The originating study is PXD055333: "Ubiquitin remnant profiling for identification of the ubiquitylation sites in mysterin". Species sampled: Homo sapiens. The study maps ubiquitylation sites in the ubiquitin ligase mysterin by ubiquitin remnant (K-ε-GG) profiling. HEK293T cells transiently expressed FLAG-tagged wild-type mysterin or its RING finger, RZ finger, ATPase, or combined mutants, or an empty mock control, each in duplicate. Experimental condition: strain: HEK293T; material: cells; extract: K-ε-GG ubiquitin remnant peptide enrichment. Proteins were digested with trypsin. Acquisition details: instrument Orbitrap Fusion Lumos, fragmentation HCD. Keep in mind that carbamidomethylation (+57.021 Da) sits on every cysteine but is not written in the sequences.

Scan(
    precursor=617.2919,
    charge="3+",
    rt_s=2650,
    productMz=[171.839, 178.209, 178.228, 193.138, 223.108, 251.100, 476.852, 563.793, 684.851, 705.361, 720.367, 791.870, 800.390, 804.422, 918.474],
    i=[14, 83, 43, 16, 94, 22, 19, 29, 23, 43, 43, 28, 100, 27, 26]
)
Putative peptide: SYCAEIAHNVSSK(+114.04)NR
Conf.: 99%
PTMs: a diglycine remnant of ubiquitin on K13 | Monoisotopic mass: 1848.8537 Da | Intensity explained: 71% | Cleavages seen: 7 of 14 | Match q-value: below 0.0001 | Observed mass: 1848.854 Da | Order not shown by the fragments: S1-Y2, E5-I6, A7-H8, S11-R15
Annotated peaks:
y5+ 705.36
y6+ 804.42
y7+ 918.47
y9++ 563.79
y11++ 684.85
y12++ 720.37
y13++ 800.39
b2+ 251.10
y13-NH3++ 791.87
a2+ 223.11